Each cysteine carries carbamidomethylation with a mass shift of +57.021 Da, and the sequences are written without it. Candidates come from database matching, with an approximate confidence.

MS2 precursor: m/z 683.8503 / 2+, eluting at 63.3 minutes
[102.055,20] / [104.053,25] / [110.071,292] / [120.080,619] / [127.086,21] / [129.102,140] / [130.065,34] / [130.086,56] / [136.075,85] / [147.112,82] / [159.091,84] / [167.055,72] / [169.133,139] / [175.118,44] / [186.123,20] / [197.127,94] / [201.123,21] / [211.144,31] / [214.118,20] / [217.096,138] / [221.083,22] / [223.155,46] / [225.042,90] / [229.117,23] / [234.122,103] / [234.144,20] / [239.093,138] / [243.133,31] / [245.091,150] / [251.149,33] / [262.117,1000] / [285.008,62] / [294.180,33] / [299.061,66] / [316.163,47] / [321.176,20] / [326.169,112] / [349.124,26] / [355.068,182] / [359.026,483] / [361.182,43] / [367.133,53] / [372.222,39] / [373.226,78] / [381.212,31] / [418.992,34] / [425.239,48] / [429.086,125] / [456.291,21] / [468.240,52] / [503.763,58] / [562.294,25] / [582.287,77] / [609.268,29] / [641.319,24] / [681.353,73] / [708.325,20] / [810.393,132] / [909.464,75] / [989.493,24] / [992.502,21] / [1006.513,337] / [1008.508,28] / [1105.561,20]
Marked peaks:
mz,ion
147.11,y(1) +K
294.18,y(2) +F
381.21,y(3) +S
468.24,y(4) +S
582.29,y(5) +N
681.35,y(6) +V
810.39,y(7) +E
909.46,y(8) +V
1006.51,y(9) +P
503.76,y(9)^2
262.12,b(2) +FN
361.18,b(3) +V
129.10,y(1)-H2O
130.09,y(1)-NH3
989.49,y(9)-NH3
245.09,b(2)-NH3
234.12,a(2)
169.13,internal VP-CO
186.12,internal NV-CO
197.13,internal VP
201.12,internal VE-CO
214.12,internal NV
229.12,internal VE
326.17,internal PVE
425.24,internal VPVE
102.06,immonium E
120.08,immonium F
Matches: {"FNVPVEVNSSFK": 0.99}
Mods: none
Monoisotopic mass: 1365.6929 Da
Precursor error: -5.0 ppm
Explained intensity: 58%
Backbone bonds with an ion: 10 of 11
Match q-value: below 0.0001
Precursor neutral mass: 1365.686 Da
Stretches of unproven order: F1-N2

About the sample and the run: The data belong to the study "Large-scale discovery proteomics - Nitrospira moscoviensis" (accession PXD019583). Derived from Nitrospira moscoviensis. Conditions of this sample: run type: fraction series; strain: M-1; genome: NZ_CP011801.1; material: cells; medium: NOB mineral salts medium with nitrite; setting: membrane bioreactor, steady state; extract: soluble protein fraction, high pH reversed-phase fractionated; fraction: high pH fraction 6. Proteolysis: trypsin. Source instrument: Q Exactive.